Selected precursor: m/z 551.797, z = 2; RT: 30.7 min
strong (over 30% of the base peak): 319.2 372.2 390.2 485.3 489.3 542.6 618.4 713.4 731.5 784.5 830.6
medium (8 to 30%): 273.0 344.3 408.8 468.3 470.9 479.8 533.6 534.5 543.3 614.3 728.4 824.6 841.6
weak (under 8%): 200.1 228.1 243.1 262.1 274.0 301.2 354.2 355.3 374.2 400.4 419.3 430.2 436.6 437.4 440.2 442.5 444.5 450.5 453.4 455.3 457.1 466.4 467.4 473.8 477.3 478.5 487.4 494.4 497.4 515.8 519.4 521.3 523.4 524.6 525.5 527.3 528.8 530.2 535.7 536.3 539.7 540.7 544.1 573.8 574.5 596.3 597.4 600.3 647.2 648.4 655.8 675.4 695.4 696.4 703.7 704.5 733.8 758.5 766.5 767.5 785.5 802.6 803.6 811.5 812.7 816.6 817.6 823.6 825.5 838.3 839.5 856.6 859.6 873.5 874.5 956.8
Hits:
1) SGQVLEVAGSR [99%]
Formula: C45H79N15O17
Measured neutral mass: 1101.579 Da
Order not shown by the fragments: S1-G2, S10-R11
Assigned peaks: 273.0 (b3), 319.2 (y3), 344.3 (a4), 354.2 (b4-H2O), 372.2 (b4), 390.2 (y4), 468.3 (b5-NH3), 470.9 (y9-H2O^2), 479.8 (y9^2), 485.3 (b5), 489.3 (y5), 542.6 (precursor-H2O^2), 596.3 (b6-H2O), 614.3 (b6), 618.4 (y6), 695.4 (b7-H2O), 713.4 (b7), 731.5 (y7), 766.5 (b8-H2O), 784.5 (b8), 785.5 (b8 isotope), 823.6 (b9-H2O), 824.6 (b9-NH3), 825.5 (b9-NH3 isotope), 830.6 (y8), 841.6 (b9)

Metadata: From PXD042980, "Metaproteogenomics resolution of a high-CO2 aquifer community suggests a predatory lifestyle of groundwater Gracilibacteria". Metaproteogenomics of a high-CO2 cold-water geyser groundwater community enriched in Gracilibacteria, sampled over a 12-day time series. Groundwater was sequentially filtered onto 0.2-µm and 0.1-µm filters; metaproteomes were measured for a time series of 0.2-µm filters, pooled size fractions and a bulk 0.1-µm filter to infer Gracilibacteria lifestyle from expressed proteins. Conditions of this sample: organism: groundwater microbial community; material: filtered groundwater biomass; setting: high-CO2 cold-water geyser groundwater; extract: SDS protein extract, in-gel tryptic digest. Protein digestion was performed with trypsin. For these measurements the instrument was LTQ Orbitrap Elite and fragmentation was done by CID. Fragment masses are of low resolution, good to about 0.5 m/z.